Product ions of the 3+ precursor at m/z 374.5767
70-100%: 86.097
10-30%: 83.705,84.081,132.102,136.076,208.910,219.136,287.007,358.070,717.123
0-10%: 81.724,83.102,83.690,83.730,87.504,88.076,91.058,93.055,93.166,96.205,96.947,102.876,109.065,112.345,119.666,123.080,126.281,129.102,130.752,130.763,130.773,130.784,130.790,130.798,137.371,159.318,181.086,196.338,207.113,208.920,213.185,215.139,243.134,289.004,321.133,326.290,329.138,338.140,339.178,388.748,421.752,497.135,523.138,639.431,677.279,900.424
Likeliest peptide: KQRILHTLL
Reliability: 0.90
Calculated monoisotopic mass: 1120.7081 Da
Mass error: +0.2 ppm
Intensity explained: 35%
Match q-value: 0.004
Organism: Homo sapiens
Residues whose order the peaks leave open: K1-L5, T7-L8
Fragment assignments: 84.081 [K-NH3 immonium], 86.097 [L/I immonium], 132.102 [y1+], 388.748 [b6++], 639.431 [b5+]

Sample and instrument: Species of origin: Homo sapiens. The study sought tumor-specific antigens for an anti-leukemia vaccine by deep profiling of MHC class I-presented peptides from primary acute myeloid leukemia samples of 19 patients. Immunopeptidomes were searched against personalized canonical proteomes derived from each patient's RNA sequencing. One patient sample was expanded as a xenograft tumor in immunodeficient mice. Conditions of this sample: material: leukemic blasts; clinical group: acute myeloid leukemia; extract: MHC class I peptides. The peptides under study were measured in the absence of a protease digestion step. The data come from Q Exactive HF.